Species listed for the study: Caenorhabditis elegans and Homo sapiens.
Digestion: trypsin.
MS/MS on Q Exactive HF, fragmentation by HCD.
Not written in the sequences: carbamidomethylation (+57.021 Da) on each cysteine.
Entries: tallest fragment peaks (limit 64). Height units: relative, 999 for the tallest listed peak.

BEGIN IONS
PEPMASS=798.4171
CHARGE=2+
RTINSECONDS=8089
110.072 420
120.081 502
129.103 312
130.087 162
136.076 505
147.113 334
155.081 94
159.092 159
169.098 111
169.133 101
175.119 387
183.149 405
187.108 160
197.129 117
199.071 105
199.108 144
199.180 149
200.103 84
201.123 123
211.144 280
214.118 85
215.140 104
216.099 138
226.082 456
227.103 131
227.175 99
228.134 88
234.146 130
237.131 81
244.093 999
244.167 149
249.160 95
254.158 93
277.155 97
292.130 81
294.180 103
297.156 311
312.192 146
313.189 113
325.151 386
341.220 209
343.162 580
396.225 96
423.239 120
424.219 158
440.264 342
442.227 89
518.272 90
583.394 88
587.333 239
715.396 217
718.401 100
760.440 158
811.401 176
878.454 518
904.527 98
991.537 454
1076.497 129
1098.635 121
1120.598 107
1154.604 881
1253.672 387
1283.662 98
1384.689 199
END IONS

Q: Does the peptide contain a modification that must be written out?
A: No, nothing to report.

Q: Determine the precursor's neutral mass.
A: Computed: 1594.820 Da. Method: (m/z − 1.00728) × 2.

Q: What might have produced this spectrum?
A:
1) ENVVYLYQFPRPA | 99%

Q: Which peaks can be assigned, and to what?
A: b2 at 244.09 | y9 at 1154.60 | b3 at 343.16 | y7 at 878.45 | imm Y at 136.08 | imm F at 120.08 | b2-H2O at 226.08 | y8 at 991.54 | y10 at 1253.67 | b3-H2O at 325.15 | y4 at 440.26 | y5 at 587.33 | y6 at 715.40 | y2 at 187.11 | b4-H2O at 424.22 | a2 at 216.10 | y4-NH3 at 423.24 | NVV internal at 313.19 | y2-H2O at 169.10 | YL internal at 277.16 | YL-CO internal at 249.16 | b4 at 442.23 | NV internal at 214.12 | YQ internal at 292.13

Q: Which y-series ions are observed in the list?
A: y2, y4, y5, y6, y7, y8, y9 and y10.

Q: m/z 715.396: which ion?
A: m/z: 715.396 | Ion: y6 | Description: the last 6 residues (QFPRPA), charge 1+